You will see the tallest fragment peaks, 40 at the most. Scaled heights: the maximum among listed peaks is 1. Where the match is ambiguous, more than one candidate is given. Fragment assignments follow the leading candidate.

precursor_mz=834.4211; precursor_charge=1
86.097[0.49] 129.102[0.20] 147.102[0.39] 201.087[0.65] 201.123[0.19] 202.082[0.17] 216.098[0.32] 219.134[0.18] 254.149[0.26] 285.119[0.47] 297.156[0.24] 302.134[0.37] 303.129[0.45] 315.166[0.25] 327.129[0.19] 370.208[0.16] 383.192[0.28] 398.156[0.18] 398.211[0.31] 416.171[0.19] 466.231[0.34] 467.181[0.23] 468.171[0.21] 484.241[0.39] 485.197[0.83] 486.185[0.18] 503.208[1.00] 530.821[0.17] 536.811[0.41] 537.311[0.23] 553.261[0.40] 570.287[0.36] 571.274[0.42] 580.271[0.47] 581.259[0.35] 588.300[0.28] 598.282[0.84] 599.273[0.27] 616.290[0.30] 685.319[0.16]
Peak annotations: [(503.208, "b5"), (598.282, "b6-18"), (485.197, "b5-18"), (201.087, "b2"), (86.097, "immonium L/I"), (285.119, "TNS-18 internal"), (303.129, "TNS internal"), (302.134, "b3"), (616.290, "b6"), (588.300, "a6"), (599.273, "b6-17"), (315.166, "NSI internal"), (297.156, "NSI-18 internal"), (201.123, "y2-18"), (416.171, "b4"), (486.185, "b5-17"), (219.134, "y2"), (685.319, "b7-18")]
Putative peptide: AETNSISL
Assignment confidence: probable
Chemical formula: C34H59N9O15; Error: +0.9 ppm; Explained intensity: 53%; Precursor neutral mass: 833.414 Da

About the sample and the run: The sample material stems from Homo sapiens. No enzymatic digestion preceded the measurement of these peptides. Instrument used: Q Exactive. Fragmentation used: HCD.